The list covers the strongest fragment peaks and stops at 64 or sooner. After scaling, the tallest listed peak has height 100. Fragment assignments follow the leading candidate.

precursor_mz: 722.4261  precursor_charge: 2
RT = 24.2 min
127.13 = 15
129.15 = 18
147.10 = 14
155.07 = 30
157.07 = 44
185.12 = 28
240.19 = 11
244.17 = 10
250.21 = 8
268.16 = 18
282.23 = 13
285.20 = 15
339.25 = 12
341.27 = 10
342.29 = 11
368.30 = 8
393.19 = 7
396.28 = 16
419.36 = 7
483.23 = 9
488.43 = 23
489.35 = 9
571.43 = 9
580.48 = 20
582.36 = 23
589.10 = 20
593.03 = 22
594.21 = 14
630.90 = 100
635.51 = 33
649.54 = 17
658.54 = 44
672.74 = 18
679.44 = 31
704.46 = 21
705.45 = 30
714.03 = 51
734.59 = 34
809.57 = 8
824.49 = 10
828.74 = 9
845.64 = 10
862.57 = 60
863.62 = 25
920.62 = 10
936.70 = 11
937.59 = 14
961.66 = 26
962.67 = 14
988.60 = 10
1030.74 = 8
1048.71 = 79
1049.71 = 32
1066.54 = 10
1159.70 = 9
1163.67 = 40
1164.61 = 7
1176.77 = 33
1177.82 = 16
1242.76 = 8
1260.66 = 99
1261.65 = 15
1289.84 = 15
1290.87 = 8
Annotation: y1 at 147.10, y4 at 488.43, y5 at 635.51, y6 at 734.59, y7 at 862.57, y8 at 961.66, y9 at 1048.71, y10 at 1176.77, y10²⁺ at 589.10, y11 at 1289.84, b2 at 155.07, b3 at 268.16, b4 at 396.28, b5 at 483.23, b6 at 582.36, b8 at 809.57, b12²⁺ at 649.54, y1-H2O at 129.15, y9-H2O at 1030.74, y10-NH3 at 1159.70, b3-H2O at 250.21, a2 at 127.13, a3 at 240.19, a4 at 368.30, y4 13C at 489.35, y7 13C at 863.62, y8 13C at 962.67, y9 13C at 1049.71, y10 13C at 1177.82, y11 13C at 1290.87
Top hit: GPLQSVQVFGRKK
Chance of being right: 99%
Not ruled out: none found
Modifications: none
Theoretical neutral mass: 1442.8358 Da
Bonds covered: 9 of 12
Source protein: Small ribosomal subunit protein uS9 (RPS16, P62249)
Position in protein: 5-17
Residues whose order the peaks leave open: G1-P2, G10-K12

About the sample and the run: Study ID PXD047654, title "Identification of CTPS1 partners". This sample is of Homo sapiens origin. Recorded for this sample: strain: HEK293T; material: cells; extract: GFP-Trap immunoprecipitate, on-bead tryptic digest. Peptides were generated by digestion with trypsin. The peptide ions were fragmented by HCD; the mass spectrometer was Orbitrap Fusion. Low-resolution MS/MS; allow 0.5 m/z on fragment masses.